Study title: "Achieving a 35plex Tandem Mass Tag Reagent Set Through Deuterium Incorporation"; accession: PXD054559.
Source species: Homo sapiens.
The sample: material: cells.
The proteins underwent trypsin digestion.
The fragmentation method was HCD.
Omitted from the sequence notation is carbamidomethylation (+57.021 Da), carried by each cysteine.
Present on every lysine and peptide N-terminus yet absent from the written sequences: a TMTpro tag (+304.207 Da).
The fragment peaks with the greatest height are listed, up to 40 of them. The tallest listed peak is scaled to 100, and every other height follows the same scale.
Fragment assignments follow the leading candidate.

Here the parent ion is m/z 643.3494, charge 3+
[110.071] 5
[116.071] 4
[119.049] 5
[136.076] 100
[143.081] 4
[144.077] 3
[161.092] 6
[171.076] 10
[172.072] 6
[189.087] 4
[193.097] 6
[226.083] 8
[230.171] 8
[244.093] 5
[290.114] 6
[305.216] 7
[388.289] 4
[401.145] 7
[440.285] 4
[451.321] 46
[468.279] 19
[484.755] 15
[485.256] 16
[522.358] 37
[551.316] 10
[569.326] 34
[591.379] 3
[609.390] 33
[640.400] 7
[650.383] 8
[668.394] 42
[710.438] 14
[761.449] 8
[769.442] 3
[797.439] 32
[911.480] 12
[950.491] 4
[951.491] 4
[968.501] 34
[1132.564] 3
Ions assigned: 136.076 = Y immonium, 451.321 = y1, 668.394 = b3, 522.358 = y2, 569.326 = b2, 968.501 = b6, 609.390 = y3, 797.439 = b4, 468.279 = b1, 710.438 = y4, 911.480 = b5, 171.076 = ST-H2O internal, 551.316 = b2-H2O, 650.383 = b3-H2O, 226.083 = EN-H2O internal, 305.216 = intact tag, 640.400 = a3, 161.092 = ST-CO internal, 172.072 = NG internal, 244.093 = EN internal, 189.087 = ST internal, 951.491 = b6-H2O 13C, 950.491 = b6-H2O, 440.285 = a1, 144.077 = NG-CO internal, 769.442 = a4, 591.379 = y3-H2O
Peptide call: YTVENGYSTSAK, probability 0.99
Theoretical neutral mass: 1927.0184 Da; Precursor error: +4.1 ppm; Intensity explained: 85%; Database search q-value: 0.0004; Observed mass: 1927.026 Da